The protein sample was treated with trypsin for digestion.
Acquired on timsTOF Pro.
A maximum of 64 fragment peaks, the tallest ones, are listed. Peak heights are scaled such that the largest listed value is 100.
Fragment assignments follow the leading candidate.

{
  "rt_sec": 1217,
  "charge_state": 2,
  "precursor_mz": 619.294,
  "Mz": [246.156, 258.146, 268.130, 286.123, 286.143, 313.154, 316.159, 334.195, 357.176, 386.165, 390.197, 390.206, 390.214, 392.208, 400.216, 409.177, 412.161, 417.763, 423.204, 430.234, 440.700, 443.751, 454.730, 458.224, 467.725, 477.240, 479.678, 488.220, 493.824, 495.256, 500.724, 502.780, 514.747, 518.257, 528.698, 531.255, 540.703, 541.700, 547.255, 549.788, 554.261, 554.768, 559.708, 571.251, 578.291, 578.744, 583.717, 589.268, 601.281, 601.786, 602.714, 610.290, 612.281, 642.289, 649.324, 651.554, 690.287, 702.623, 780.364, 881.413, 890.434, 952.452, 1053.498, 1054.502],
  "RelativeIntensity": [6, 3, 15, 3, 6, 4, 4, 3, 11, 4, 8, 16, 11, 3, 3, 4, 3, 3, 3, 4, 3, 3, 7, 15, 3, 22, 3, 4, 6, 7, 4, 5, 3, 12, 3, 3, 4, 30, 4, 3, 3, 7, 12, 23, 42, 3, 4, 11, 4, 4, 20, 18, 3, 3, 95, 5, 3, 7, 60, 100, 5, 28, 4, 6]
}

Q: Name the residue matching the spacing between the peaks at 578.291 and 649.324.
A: With a residue mass of 71.037, alanine (A) matches the gap of 71.033.

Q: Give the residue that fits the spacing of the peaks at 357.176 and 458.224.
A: The distance between the peaks is 101.048, which fits the residue mass of threonine (T), 101.048.

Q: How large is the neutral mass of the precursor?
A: Take the m/z, subtract 1.00728, multiply what remains by 2, and you get 1236.573 Da.

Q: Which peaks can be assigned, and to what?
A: y2 = 246.16, a3 = 258.15, b3-H2O = 268.13, b3 = 286.14, y3-NH3 = 316.16, b4 = 357.18, y4 = 390.21, b5 = 458.22, y10-H2O++ = 467.73, y5 = 477.24, y12-NH3++ = 554.26, b6-H2O = 571.25, y6 = 578.29, b6 = 589.27, prec-H2O++ = 610.29, b7-H2O = 642.29, y7 = 649.32, y8 = 780.36, y9 = 881.41, y10 = 952.45, y11 = 1053.50

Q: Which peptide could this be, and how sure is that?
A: [Acetyl]-AATATMATSGSAR
Confidence: 99%

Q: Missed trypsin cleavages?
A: No, none.